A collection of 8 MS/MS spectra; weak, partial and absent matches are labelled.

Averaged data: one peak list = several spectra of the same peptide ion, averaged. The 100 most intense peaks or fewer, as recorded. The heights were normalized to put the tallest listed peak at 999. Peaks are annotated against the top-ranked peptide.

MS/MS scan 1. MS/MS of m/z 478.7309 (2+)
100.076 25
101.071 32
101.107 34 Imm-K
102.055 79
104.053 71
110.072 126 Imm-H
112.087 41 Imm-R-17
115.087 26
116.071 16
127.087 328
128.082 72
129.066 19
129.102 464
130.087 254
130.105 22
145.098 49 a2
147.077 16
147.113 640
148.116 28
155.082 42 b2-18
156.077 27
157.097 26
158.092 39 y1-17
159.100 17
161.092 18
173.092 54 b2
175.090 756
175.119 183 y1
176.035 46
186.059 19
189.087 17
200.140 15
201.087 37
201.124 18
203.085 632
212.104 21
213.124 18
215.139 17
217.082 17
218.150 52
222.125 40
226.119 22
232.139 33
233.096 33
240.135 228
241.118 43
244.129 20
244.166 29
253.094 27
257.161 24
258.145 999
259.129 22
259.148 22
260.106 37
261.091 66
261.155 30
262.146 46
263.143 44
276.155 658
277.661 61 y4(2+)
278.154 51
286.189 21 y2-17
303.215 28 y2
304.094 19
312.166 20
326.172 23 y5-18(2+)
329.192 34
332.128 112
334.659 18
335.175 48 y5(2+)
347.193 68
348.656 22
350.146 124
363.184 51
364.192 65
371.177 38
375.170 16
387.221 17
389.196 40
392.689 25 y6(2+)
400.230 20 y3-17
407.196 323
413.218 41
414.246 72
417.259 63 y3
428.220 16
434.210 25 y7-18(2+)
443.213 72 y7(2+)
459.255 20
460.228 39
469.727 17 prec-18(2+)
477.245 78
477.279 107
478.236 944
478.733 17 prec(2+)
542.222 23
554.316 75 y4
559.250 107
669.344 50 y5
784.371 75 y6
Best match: ATDDHNKR - fairly confident
Modified residues: none | Theoretical neutral mass: 955.4472 Da

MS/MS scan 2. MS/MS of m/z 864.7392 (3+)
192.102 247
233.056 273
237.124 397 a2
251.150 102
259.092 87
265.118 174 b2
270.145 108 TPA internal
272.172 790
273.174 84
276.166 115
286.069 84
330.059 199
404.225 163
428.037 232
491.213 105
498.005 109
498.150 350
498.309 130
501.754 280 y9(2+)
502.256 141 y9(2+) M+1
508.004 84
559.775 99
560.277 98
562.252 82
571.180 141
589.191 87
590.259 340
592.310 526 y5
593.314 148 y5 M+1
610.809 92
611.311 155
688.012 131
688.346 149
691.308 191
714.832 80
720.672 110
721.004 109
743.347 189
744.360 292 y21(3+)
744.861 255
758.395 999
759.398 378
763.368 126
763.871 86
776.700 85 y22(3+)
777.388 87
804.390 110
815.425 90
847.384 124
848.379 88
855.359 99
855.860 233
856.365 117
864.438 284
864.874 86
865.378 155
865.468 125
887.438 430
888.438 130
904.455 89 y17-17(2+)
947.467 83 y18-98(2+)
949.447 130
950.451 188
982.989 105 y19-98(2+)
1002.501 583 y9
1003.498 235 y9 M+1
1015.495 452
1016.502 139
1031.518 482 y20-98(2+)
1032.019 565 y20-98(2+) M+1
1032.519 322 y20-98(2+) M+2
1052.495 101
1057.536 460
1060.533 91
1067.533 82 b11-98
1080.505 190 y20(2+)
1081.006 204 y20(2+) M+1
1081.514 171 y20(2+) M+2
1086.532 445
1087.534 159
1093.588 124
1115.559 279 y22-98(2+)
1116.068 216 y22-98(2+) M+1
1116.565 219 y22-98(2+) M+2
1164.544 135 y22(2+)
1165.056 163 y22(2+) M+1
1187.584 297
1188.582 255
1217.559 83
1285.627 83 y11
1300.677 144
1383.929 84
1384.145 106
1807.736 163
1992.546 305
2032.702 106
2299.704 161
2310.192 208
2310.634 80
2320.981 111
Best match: YTPAPAS[Phospho]GSRPAAPWPNAQPGYQK - tentative / YTPAPASGS[Phospho]RPAAPWPNAQPGYQK - doubtful
The peaks do not settle the modification site.

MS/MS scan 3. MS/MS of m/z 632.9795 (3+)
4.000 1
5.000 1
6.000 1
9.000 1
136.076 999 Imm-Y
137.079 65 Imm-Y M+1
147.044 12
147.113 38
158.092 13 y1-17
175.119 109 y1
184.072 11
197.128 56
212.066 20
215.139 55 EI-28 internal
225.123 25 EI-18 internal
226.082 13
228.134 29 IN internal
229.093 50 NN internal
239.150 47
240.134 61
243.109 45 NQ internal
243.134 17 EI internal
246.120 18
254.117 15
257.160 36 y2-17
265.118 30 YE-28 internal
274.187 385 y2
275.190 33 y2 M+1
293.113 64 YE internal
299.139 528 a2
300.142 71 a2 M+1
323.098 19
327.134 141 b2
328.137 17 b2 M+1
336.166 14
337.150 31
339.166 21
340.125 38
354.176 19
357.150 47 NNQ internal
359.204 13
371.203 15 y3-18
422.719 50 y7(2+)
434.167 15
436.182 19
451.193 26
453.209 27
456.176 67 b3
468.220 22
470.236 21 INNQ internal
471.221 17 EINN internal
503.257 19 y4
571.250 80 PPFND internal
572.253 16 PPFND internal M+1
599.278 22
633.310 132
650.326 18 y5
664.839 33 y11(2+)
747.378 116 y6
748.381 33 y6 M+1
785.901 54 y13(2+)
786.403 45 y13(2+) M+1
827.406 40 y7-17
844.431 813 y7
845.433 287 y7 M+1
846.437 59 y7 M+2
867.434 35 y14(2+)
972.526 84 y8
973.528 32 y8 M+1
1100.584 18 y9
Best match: YYEINNQKPPFNDVR - confident
Modified residues: none | Theoretical neutral mass: 1895.9166 Da

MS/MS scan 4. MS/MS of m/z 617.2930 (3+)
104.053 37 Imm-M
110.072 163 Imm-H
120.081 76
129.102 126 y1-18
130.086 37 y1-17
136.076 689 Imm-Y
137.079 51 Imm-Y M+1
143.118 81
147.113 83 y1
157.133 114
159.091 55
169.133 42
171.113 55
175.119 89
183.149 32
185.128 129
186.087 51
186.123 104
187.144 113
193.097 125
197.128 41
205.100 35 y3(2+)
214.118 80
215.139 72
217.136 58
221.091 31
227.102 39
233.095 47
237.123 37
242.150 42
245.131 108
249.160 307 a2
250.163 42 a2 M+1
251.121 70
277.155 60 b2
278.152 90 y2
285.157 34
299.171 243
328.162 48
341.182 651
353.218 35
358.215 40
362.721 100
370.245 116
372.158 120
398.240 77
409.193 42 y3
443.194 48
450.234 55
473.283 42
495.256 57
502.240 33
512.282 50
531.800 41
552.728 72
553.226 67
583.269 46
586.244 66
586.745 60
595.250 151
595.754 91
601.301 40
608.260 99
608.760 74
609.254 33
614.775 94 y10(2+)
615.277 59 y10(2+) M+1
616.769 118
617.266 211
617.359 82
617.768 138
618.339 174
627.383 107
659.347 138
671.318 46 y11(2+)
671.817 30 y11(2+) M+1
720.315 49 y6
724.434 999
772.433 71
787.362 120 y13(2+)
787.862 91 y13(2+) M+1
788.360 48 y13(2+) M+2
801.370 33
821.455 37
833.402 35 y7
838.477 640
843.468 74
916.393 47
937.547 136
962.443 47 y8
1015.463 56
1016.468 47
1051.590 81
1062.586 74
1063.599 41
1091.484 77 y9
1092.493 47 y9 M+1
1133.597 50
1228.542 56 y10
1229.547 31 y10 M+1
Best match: YLTMLHEELSSHMMK - confident
Modified residues: none | Theoretical neutral mass: 1848.8572 Da

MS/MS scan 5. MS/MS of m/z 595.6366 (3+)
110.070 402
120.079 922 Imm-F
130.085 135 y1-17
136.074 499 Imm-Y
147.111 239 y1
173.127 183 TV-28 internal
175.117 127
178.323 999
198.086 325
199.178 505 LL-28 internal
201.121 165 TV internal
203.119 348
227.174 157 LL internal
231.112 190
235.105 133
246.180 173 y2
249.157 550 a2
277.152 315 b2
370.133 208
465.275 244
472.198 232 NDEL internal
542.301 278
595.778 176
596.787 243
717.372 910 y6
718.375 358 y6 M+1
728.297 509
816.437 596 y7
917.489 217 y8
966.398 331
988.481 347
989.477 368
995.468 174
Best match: YLLDTDFTVNDELVK - fairly confident
Modified residues: none | Theoretical neutral mass: 1783.8880 Da

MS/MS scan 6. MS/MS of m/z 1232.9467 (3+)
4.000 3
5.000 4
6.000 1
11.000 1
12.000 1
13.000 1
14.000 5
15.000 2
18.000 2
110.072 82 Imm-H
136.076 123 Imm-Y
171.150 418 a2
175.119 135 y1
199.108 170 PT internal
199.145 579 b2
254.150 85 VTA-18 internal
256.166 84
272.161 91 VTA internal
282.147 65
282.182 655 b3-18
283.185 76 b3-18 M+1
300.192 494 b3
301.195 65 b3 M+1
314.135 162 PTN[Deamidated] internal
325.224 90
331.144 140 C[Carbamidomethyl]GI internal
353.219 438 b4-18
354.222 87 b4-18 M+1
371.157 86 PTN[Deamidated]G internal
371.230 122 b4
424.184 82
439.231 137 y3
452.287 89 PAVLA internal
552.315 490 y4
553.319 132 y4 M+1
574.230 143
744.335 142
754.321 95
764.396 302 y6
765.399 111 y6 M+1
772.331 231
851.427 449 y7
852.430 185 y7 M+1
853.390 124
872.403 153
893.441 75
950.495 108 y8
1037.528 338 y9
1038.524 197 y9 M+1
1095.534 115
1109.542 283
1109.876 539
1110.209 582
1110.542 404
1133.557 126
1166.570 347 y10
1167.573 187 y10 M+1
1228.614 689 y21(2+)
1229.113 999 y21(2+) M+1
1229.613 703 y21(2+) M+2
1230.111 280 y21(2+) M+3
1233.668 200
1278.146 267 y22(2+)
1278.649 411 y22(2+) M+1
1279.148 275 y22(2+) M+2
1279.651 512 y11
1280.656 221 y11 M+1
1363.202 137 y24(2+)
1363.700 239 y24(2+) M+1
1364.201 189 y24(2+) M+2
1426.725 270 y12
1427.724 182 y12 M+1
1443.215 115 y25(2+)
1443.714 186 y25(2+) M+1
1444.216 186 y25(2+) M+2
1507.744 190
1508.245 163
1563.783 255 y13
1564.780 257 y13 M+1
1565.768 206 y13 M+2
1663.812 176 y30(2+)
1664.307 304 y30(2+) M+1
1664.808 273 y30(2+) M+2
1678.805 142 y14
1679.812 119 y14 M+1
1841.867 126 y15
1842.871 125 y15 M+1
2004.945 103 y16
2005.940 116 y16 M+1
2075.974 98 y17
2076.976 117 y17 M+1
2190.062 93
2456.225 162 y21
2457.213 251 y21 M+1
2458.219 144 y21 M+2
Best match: VVTAPTN[Deamidated]GAC[Carbamidomethyl]GIVPAVLAYYDHFIESVSPDIYTR - confident
Modified residues: deamidation on N7 and carbamidomethylation on C10 | Theoretical neutral mass: 3695.8182 Da

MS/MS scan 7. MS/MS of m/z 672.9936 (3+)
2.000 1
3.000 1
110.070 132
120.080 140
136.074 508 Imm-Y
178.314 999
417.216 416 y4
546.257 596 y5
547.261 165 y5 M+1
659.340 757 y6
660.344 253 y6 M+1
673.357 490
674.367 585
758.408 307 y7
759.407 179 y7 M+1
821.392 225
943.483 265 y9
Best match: YGADIYDIYGQVIEGQGR - fairly confident
Modified residues: none | Theoretical neutral mass: 2015.9589 Da

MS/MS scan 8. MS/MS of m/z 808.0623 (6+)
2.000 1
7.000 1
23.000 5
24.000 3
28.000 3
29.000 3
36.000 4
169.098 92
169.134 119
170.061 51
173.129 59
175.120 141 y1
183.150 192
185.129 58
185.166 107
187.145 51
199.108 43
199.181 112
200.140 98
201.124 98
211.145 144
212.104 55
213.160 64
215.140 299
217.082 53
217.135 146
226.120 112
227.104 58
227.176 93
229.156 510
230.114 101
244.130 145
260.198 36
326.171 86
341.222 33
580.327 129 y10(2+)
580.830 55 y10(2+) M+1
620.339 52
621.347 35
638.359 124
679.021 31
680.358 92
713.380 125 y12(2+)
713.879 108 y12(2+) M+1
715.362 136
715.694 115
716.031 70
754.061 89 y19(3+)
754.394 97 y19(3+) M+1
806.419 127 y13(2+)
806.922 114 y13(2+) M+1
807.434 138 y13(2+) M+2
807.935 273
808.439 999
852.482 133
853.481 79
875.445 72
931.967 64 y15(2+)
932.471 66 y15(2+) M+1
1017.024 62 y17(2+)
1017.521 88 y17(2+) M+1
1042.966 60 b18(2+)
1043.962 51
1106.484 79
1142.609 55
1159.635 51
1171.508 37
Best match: WQVSHGPFESYDHLGETNWSLLVQAVNHWHEPTAALMRPFR - tentative

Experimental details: The biological source of the sample is Escherichia coli. Fragmented using HCD.